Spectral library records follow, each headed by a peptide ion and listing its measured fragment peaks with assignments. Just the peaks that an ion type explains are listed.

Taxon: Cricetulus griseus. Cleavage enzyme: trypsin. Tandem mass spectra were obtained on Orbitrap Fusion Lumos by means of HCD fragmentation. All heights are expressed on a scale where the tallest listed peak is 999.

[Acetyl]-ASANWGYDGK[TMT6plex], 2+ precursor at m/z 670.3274
```
433.297 [999] y2
768.408 [921] y5
548.324 [559] y3
254.113 [443] b3-H2O
711.387 [347] y4
230.170 [276] tag ion
273.119 [258] internal-SAN
201.087 [245] b2
183.076 [235] b2-H2O
272.124 [196] b3
954.487 [194] y6
159.092 [144] imm. W
159.076 [129] internal-SA
376.276 [123] y1
273.134 [102] internal-NW-CO
368.157 [70] b4-H2O
301.130 [64] internal-NW
386.167 [63] b4
1068.529 [53] y7
186.087 [50] internal-AN
572.246 [50] b5
136.076 [48] imm. Y
612.241 [46] b6-NH3
750.397 [41] y5-H2O
530.314 [36] y3-H2O
244.129 [33] a3
1051.503 [32] y7-NH3
555.220 [28] b5-NH3
141.066 [26] internal-SA-H2O
```
Match probability: 0.99

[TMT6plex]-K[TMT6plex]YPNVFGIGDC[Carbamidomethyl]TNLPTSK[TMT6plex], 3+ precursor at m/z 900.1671
```
661.409 [999] y4
481.298 [462] b4++
632.877 [435] b7++
230.170 [419] tag ion
530.832 [272] b5++
587.429 [260] b1
463.308 [230] y2
750.492 [200] b2
604.366 [193] b6++
961.588 [176] b4
564.356 [166] y3
376.277 [153] y1
775.444 [135] b10++
1264.747 [113] b7
1060.657 [112] b5
1032.662 [110] a5
774.493 [109] y5
722.497 [88] a2
375.750 [83] b2++
689.419 [79] b8++
1207.725 [76] b6
888.536 [63] y6
559.434 [57] a1
643.398 [53] y4-H2O
294.218 [39] b1++
1321.664 [38] y10
1179.728 [37] a6
963.004 [35] b13++
989.584 [33] y7
311.172 [32] internal-PNV
```
Match probability: 0.99